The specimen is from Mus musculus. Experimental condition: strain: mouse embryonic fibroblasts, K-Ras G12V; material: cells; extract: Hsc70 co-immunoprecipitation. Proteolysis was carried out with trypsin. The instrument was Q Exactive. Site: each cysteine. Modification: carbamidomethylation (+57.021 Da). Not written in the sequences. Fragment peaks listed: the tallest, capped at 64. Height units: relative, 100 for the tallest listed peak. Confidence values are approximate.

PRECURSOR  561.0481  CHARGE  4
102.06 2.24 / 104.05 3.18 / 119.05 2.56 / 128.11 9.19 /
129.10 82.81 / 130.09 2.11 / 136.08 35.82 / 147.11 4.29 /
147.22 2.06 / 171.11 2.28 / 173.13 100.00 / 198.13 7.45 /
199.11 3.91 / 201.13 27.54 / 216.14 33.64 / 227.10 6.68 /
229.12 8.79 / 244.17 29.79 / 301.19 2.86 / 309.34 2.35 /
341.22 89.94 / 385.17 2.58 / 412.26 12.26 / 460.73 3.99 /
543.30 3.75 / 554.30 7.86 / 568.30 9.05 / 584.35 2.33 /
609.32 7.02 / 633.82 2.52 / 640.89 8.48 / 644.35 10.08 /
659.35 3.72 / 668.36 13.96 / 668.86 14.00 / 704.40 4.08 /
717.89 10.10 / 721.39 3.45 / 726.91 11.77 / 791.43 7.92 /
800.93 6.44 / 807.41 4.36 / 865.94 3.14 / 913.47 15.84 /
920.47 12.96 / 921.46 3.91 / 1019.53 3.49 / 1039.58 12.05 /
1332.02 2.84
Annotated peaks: 147.11 -> y1 +K, 244.17 -> y2 +P, 341.22 -> y3 +P, 171.11 -> y3^2, 412.26 -> y4 +A, 543.30 -> y5 +M, 644.35 -> y6 +T, 807.41 -> y7 +Y, 721.39 -> y13^2, 913.47 -> y17^2, 609.32 -> y17^3, 201.13 -> b2 +SI, 668.36 -> b13^2, 717.89 -> b14^2 +V, 129.10 -> y1-H2O, 130.09 -> y1-NH3, 791.43 -> y15-H2O^2, 659.35 -> b13-H2O^2, 173.13 -> a2, 198.13 -> internal SK-H2O, 199.11 -> internal TP, 216.14 -> internal SK, 227.10 -> internal PE, 385.17 -> internal PEGT, 102.06 -> imm E, 104.05 -> imm M, 136.08 -> imm Y, 668.86 -> b13^2 13C
Best match: SISKPEGTPRGPQVYTMAPPK
Assignment confidence: 99%
PTMs: none; Calculated monoisotopic mass: 2240.1623 Da; Error: +0.4 ppm; Share of listed intensity explained: 82%; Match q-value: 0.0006; Measured neutral mass: 2240.163 Da